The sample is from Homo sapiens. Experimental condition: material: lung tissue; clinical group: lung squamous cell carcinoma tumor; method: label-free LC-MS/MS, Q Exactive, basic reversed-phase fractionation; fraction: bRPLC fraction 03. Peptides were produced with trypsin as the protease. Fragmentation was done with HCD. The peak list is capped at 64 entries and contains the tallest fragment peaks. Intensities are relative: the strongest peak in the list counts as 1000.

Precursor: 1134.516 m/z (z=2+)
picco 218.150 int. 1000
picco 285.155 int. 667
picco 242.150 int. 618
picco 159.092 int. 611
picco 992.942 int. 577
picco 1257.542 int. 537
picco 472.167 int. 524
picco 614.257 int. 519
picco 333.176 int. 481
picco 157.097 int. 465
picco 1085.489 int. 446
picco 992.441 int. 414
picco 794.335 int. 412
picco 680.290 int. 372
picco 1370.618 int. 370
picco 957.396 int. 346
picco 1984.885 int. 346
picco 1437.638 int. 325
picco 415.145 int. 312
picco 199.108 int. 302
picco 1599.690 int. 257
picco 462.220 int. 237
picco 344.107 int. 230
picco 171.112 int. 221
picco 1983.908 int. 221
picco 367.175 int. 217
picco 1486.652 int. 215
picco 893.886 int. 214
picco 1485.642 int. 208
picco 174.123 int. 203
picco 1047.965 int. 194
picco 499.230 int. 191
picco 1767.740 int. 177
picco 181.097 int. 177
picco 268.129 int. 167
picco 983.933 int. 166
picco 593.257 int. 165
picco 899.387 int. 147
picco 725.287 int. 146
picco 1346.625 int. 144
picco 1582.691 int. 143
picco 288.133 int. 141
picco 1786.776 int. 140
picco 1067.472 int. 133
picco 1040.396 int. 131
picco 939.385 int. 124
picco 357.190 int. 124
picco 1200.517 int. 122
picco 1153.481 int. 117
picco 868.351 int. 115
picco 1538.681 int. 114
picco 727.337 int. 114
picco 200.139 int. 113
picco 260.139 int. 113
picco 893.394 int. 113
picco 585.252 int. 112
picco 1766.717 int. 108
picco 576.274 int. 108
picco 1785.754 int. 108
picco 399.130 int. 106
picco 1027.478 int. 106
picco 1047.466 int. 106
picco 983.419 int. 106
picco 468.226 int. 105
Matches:
- (carb)-LQPTWNDLGDKYNSMEDAK | 99%
PTMs: carbamylation on the N-terminus
Elemental formula: C97H146N26O35S
Intensity explained: 68%
Bonds covered: 16 of 18
Protein match: Thioredoxin domain-containing protein 5 (TXNDC5, Q8NBS9)
Residues: 95-113
Order not fixed by the main ion series: P3-T4, A18-K19
Fragment annotation: 218.150 [y2] | 285.155 [b2] | 159.092 [immonium W] | 992.942 [y17++ isotope] | 1257.542 [y11] | 614.257 [int. PTWND] | 333.176 [y3] | 157.097 [b1] | 1085.489 [y9] | 992.441 [y17++] | 794.335 [y7] | 680.290 [y6] | 1370.618 [y12] | 957.396 [y8] | 199.108 [int. PT] | 1599.690 [y14] | 462.220 [y4] | 171.112 [int. LG] | 1486.652 [y13 isotope] | 1485.642 [y13] | 1047.965 [y18-NH3++] | 499.230 [int. PTWN] | 1767.740 [y15-H2O] | 181.097 [int. PT-H2O] | 268.129 [b2-NH3] | 983.933 [y17-NH3++] | 593.257 [y5] | 288.133 [int. TW] | 1067.472 [y9-H2O] | 939.385 [y8-H2O] | 1200.517 [y10] | 727.337 [int. PTWNDL] | 200.139 [y2-H2O] | 260.139 [int. TW-CO] | 893.394 [y15++] | 1785.754 [y15] | 1047.466 [y18-H2O++]